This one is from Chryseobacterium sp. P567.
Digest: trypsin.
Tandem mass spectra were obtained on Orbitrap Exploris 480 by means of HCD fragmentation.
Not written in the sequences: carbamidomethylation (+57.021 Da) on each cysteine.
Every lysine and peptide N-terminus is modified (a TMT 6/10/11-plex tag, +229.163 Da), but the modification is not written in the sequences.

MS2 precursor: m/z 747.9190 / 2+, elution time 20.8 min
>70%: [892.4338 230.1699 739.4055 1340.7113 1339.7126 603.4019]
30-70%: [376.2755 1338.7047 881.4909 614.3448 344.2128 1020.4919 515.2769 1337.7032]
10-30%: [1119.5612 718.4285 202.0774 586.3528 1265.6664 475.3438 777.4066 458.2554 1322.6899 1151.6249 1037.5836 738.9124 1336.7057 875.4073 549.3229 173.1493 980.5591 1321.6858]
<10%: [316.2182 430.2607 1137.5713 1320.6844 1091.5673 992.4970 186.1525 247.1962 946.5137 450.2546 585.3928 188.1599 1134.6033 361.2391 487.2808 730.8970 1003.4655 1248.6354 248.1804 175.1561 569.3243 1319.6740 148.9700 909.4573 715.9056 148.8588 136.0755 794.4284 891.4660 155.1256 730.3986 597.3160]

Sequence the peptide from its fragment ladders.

Precursor record: m/z 747.9190 | charge 2+ | neutral mass 1493.823 Da.

Series: y; read from: C-terminus; start: water plus a proton (19.018):
y1 376.2755: +357.2577 = K(+229.16)
y2 475.3438: +99.0683 = V
y3 603.4019: +128.0581 = Q
y4 718.4285: +115.0266 = D
y5 881.4909: +163.0624 = Y
y6 980.5591: +99.0682 = V
y7 1037.5836: +57.0245 = G
y8 1151.6249: +114.0413 = N
The gap from the last y ion to the whole peptide (MH+) is 343.21, which corresponds to N with the terminal +229.16

b ions in order from the N-terminus, measured from a proton (1.007):
b1 344.2128: +343.2055 = N with the terminal +229.16
b2 458.2554: +114.0426 = N
b3 515.2769: +57.0215 = G
b4 614.3448: +99.0679 = V
b5 777.4066: +163.0618 = Y
b6 892.4338: +115.0272 = D
b7 1020.4919: +128.0581 = Q
b8 1119.5612: +99.0693 = V
Gap from the last b ion to MH+ - H2O: 357.26 = K(+229.16)

The peptide comes out as NNGVYDQVK, calculated mass 1493.824 Da.

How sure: 99%
Ions assigned: 376.28 = y1; 475.34 = y2; 603.40 = y3; 718.43 = y4; 881.49 = y5; 980.56 = y6; 1037.58 = y7; 1151.62 = y8; 344.21 = b1; 458.26 = b2; 515.28 = b3; 614.34 = b4; 777.41 = b5; 892.43 = b6; 1020.49 = b7; 1119.56 = b8; 585.39 = y3-H2O; 1134.60 = y8-NH3; 597.32 = b4-NH3; 875.41 = b6-NH3; 1003.47 = b7-NH3; 316.22 = a1; 430.26 = a2; 487.28 = a3; 586.35 = a4; 992.50 = a7; 1091.57 = a8; 738.91 = p-H2O²⁺; 739.41 = p-NH3²⁺; 136.08 = immonium Y; 230.17 = tag ion